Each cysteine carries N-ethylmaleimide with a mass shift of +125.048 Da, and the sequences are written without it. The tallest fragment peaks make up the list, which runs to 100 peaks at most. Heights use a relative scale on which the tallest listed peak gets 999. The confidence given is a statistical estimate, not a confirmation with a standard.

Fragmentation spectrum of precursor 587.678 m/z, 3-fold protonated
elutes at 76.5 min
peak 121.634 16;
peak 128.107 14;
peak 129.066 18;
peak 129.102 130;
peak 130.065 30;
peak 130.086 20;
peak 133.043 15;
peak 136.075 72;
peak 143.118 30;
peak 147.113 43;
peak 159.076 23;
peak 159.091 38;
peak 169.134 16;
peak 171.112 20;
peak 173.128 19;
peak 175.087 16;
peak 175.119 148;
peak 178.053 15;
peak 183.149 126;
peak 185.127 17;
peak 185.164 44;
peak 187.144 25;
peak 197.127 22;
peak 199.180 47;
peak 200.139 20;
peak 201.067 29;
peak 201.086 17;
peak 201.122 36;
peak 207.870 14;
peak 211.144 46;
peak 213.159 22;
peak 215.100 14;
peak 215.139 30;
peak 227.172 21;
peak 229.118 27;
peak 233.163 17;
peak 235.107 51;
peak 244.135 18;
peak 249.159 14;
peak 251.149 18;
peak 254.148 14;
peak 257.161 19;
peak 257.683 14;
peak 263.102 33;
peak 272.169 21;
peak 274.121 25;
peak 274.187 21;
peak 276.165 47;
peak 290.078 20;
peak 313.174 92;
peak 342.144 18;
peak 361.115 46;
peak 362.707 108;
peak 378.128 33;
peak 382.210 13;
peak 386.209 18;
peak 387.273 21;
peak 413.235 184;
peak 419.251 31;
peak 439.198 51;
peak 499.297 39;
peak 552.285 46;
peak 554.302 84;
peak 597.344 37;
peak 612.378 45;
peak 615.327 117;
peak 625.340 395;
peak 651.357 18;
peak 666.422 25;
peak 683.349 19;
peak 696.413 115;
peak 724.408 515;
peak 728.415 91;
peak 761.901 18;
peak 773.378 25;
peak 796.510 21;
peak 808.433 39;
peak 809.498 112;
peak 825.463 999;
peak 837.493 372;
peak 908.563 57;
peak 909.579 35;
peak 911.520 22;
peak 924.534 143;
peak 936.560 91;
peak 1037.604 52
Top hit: SRPAAAAVLVPLCLVR [0.99]
Modified residues: only the fixed ones; Calculated mass: 1760.0131 Da; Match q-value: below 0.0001; Neutral mass: 1760.012 Da; Residues the ladder does not order: S1-A6
Annotated peaks:
143.118	int. AV-CO
169.134	int. VP-CO
171.112	int. AV
175.119	y1
183.149	int. PL-CO
185.164	int. VL-CO
197.127	int. VP
211.144	int. PL
213.159	int. VL
257.161	y2-NH3
274.187	y2
313.174	b7++
362.707	b8++
382.210	int. PAAAA
387.273	y3
413.235	y6++
419.251	b9++
439.198	int. PLC
552.285	int. PLCL
554.302	b6
597.344	a7
615.327	y4
625.340	b7
696.413	a8
724.408	b8
728.415	y5
808.433	y6-NH3
809.498	a9
825.463	y6
837.493	b9
908.563	a10
924.534	y7
936.560	b10

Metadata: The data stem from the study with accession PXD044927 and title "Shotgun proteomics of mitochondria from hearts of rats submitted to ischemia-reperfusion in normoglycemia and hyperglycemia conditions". Sample from Rattus norvegicus. The sample: material: cardiac mitochondria; treatment: ex vivo ischemia-reperfusion; medium: hyperglycemic Krebs-Henseleit buffer. Proteins were digested with trypsin. The data come from Q Exactive HF.